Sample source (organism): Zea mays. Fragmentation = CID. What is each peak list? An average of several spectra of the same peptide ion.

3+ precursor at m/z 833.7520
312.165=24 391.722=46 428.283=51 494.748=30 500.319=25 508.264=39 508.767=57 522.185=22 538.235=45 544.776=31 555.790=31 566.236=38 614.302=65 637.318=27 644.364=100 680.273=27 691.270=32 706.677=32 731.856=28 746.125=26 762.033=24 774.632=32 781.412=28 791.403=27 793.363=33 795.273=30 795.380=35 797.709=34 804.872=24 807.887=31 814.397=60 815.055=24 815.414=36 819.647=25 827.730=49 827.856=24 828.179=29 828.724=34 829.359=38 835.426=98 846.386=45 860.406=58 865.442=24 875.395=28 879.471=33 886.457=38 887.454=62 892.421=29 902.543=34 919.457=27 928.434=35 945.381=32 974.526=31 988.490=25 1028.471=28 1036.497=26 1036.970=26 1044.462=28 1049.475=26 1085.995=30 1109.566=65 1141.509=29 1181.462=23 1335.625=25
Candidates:
1. RLDAPLDAWAYPDHAYPTTVAR	weak
Fragment matches:
312.165=24[unassigned] 391.722=46[unassigned] 428.283=51[unassigned] 494.748=30[unassigned] 500.319=25[unassigned] 508.264=39[y9^2+] 508.767=57[unassigned] 522.185=22[unassigned] 538.235=45[unassigned] 544.776=31[unassigned] 555.790=31[unassigned] 566.236=38[unassigned] 614.302=65[y11^2+] 637.318=27[unassigned] 644.364=100[y6] 680.273=27[unassigned] 691.270=32[unassigned] 706.677=32[unassigned] 731.856=28[unassigned] 746.125=26[unassigned] 762.033=24[unassigned] 774.632=32[unassigned] 781.412=28[b7] 791.403=27[unassigned] 793.363=33[unassigned] 795.273=30[unassigned] 795.380=35[unassigned] 797.709=34[unassigned] 804.872=24[unassigned] 807.887=31[unassigned] 814.397=60[unassigned] 815.055=24[unassigned] 815.414=36[unassigned] 819.647=25[unassigned] 827.730=49[prec-18^3+] 827.856=24[unassigned] 828.179=29[unassigned] 828.724=34[unassigned] 829.359=38[unassigned] 835.426=98[b8-17] 846.386=45[unassigned] 860.406=58[unassigned] 865.442=24[unassigned] 875.395=28[unassigned] 879.471=33[unassigned] 886.457=38[unassigned] 887.454=62[unassigned] 892.421=29[unassigned] 902.543=34[unassigned] 919.457=27[unassigned] 928.434=35[b16^2+] 945.381=32[unassigned] 974.526=31[unassigned] 988.490=25[unassigned] 1028.471=28[unassigned] 1036.497=26[unassigned] 1036.970=26[unassigned] 1044.462=28[unassigned] 1049.475=26[unassigned] 1085.995=30[unassigned] 1109.566=65[b10] 1141.509=29[unassigned] 1181.462=23[unassigned] 1335.625=25[unassigned]